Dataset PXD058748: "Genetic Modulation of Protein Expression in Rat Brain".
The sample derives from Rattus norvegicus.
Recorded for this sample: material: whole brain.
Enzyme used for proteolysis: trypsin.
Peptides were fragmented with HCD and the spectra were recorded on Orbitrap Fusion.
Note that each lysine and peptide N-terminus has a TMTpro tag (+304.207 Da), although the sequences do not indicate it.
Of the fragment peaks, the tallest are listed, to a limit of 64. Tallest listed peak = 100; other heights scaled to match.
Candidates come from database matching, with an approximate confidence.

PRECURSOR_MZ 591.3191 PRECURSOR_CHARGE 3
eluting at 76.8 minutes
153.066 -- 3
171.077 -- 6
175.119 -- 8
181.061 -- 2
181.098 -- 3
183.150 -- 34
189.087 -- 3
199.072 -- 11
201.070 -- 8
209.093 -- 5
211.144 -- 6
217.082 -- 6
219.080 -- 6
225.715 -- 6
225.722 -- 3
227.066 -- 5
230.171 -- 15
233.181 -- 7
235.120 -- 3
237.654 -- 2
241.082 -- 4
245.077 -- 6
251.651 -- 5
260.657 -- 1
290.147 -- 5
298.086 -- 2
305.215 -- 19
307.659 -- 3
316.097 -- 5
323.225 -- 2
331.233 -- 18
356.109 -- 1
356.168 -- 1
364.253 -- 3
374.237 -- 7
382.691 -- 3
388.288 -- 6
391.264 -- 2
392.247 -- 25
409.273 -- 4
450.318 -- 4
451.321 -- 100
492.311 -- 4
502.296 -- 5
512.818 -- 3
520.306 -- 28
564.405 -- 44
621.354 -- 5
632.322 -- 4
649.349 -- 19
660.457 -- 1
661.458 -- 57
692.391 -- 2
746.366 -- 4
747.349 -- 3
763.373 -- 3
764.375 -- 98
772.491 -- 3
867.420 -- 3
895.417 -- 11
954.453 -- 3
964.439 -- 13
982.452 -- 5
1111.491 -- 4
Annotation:
| m/z | ion |
|---|---|
| 451.32 | y1 +K |
| 564.41 | y2 +L |
| 661.46 | y3 +P |
| 331.23 | y3^2+ |
| 392.25 | b1 +S |
| 520.31 | b2 +Q |
| 649.35 | b3 +E |
| 764.38 | b4 +D |
| 895.42 | b5 +M |
| 982.45 | b6 +S |
| 1111.49 | b7 +E |
| 772.49 | y4-H2O |
| 502.30 | b2-H2O |
| 632.32 | b3-NH3 |
| 746.37 | b4-H2O |
| 747.35 | b4-NH3 |
| 964.44 | b6-H2O |
| 364.25 | a1 |
| 492.31 | a2 |
| 621.35 | a3 |
| 867.42 | a5 |
| 954.45 | a6 |
| 183.15 | internal-PL-CO |
| 189.09 | internal-SE-CO |
| 199.07 | internal-SE-H2O |
| 201.07 | internal-MS-H2O |
| 211.14 | internal-PL |
| 217.08 | internal-SE |
| 219.08 | internal-MS |
| 227.07 | internal-ED-H2O |
| 245.08 | internal-ED |
| 305.22 | tag ion |
Proposed peptide: SQEDMSEPLK (prob. 0.99)
Molecular formula: C63[13C]14H128N14[15N]4O26S | Calculated mass: 1770.9319 Da | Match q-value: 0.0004 | Protein: CLIP-associating protein 2 (Clasp2, Q99JD4) | Protein positions: 947-956